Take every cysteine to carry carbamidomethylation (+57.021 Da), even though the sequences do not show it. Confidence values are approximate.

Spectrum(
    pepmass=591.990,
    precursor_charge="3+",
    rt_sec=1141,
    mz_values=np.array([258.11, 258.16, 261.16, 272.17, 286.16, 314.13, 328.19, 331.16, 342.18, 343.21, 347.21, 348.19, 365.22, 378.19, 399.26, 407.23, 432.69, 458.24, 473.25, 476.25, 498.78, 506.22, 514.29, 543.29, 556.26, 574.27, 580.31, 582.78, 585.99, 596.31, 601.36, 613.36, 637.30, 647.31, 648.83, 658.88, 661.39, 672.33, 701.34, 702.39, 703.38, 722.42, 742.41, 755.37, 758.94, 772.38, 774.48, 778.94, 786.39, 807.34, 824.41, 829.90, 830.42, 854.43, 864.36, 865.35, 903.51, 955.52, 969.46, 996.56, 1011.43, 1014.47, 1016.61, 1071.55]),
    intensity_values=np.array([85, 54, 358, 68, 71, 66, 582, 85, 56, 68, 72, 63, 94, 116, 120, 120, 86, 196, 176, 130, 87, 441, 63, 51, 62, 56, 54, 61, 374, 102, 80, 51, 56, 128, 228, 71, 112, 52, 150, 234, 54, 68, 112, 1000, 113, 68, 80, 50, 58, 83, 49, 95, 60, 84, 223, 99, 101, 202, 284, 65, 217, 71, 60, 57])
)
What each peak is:
258.11: b_2
585.99: prec-H2O+++
601.36: y_11++
658.88: y_12++
661.39: y_6
702.39: y_13++
758.94: y_14++
774.48: y_7
854.43: b_8-NH3
903.51: y_8
1016.61: y_9
Best match: QEISDGKIELSELKGK
Estimated confidence: 99%
PTMs: none
Molecular formula: C76H132N20O28
Theoretical neutral mass: 1772.9520 Da
Explained intensity: 16%
Cleavages seen: 8 of 15
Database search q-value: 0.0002
Organism: Myxococcus xanthus
Neutral mass: 1772.948 Da
Residues the ladder does not order: Q1-E2, G6-K7, S11-K16
Likely interfering peptide: VLDVPAEDAPR, 2+, precursor 591.31. Ions: y_2 272.17, b_3 328.19, y_3 343.21, y_4 458.24, y_7 755.37, y_9 969.46

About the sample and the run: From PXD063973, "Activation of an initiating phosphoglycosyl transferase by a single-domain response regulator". The sample was prepared from Myxococcus xanthus DK 1622. Sample details: strain: DK1622 background; material: cells. Proteins were subjected to digestion with trypsin. Fragment spectra were generated by HCD and measured on Orbitrap Exploris 480.